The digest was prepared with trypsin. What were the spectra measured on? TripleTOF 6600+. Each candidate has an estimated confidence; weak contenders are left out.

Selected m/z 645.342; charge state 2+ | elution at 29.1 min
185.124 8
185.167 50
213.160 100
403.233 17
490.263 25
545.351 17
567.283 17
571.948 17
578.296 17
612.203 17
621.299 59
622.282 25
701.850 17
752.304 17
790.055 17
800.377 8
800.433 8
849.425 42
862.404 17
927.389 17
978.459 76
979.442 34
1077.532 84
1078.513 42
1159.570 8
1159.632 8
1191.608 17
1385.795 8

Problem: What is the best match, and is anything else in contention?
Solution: {"VLVEDIMSLDR": "almost certain"}

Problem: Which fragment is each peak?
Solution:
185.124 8 unknown
185.167 50 a2
213.160 100 b2
403.233 17 y3
490.263 25 y4
545.351 17 unknown
567.283 17 unknown
571.948 17 unknown
578.296 17 unknown
612.203 17 unknown
621.299 59 y5
622.282 25 unknown
701.850 17 unknown
752.304 17 unknown
790.055 17 unknown
800.377 8 unknown
800.433 8 b7
849.425 42 y7
862.404 17 unknown
927.389 17 unknown
978.459 76 y8
979.442 34 unknown
1077.532 84 y9
1078.513 42 unknown
1159.570 8 unknown
1159.632 8 unknown
1191.608 17 unknown
1385.795 8 unknown

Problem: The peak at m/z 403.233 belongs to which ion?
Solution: That peak, m/z 403.233, is y3: the last 3 residues (LDR), charge 1+.

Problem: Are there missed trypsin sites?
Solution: No missed cleavages.

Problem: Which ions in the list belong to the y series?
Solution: y3, y4, y5, y7, y8 and y9.